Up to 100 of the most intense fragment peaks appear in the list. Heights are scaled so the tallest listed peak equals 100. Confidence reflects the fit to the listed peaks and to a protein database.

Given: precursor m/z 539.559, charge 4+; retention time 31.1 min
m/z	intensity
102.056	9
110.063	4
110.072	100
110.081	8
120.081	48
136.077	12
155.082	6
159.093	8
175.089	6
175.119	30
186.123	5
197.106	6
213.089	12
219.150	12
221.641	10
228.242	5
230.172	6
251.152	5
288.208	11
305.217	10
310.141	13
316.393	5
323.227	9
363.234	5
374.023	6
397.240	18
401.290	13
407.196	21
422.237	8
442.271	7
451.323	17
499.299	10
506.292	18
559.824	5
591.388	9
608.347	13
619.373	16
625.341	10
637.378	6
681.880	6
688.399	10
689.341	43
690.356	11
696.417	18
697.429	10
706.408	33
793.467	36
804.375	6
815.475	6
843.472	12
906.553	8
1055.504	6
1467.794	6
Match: [+304.2071]-NSLSHPPPDLPGTHLIR [0.90]
Formula: C90[13C]7H156N26[15N]2O27
Share of listed intensity explained: 60%
Cleavages seen: 12 of 16
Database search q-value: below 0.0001
Protein match: Leucine-rich repeat transmembrane protein FLRT2 (Flrt2, Q8BLU0)
Precursor neutral mass: 2154.207 Da
Assignments: [(175.119, "y1"), (288.208, "y2"), (401.290, "y3"), (696.417, "y6"), (793.467, "y7"), (397.240, "y7^2"), (906.553, "y8"), (559.824, "y10^2"), (608.347, "y11^2"), (506.292, "b2"), (619.373, "b3"), (706.408, "b4"), (843.472, "b5"), (422.237, "b5^2"), (681.880, "b10^2"), (688.399, "b4-18"), (591.388, "a3"), (815.475, "a5"), (155.082, "internal PG"), (213.089, "internal PD"), (251.152, "internal HL"), (310.141, "internal PPD"), (407.196, "internal PPPD"), (110.072, "Imm-H"), (305.217, "intact tag")]

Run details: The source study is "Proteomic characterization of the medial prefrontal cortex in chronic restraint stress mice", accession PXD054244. Derived from Mus musculus. Conditions of this sample: material: medial prefrontal cortex. The digest was prepared with trypsin. Instrument of acquisition: Orbitrap Fusion Lumos.